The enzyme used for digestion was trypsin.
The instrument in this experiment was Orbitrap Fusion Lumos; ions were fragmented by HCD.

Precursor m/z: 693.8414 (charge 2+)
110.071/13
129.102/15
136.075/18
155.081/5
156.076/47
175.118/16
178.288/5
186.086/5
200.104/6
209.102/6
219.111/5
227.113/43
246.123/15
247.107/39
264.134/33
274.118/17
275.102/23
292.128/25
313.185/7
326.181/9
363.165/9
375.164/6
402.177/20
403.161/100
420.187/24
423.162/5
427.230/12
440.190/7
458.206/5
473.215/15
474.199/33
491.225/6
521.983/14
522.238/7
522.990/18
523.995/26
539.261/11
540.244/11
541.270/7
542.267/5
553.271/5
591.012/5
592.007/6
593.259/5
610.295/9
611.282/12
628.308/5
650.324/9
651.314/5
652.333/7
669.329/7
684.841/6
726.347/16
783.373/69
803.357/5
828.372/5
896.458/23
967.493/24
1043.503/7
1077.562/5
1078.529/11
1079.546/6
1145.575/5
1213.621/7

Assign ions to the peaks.
* 156.076 = y1 +H
* 227.113 = y2 +A
* 326.181 = y3 +V
* 427.230 = y4 +T
* 541.270 = y5 +N
* 669.329 = y7 +GA
* 726.347 = y8 +G
* 783.373 = y9 +G
* 896.458 = y10 +L
* 967.493 = y11 +A
* 292.128 = b2 +QY
* 420.187 = b3 +Q
* 491.225 = b4 +A
* 209.102 = y2-H2O
* 651.314 = y7-H2O
* 1078.529 = y12-NH3
* 274.118 = b2-H2O
* 275.102 = b2-NH3
* 402.177 = b3-H2O
* 403.161 = b3-NH3
* 473.215 = b4-H2O
* 474.199 = b4-NH3
* 264.134 = a2
* 684.841 = p-H2O 2+
* 186.086 = internal AN
* 200.104 = internal QA
* 313.185 = internal QAL
* 363.165 = internal YQA
* 110.071 = H immonium
* 136.075 = Y immonium

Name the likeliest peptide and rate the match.
#1 QYQALGGGANTVAH [0.99]

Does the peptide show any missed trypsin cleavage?
No, none.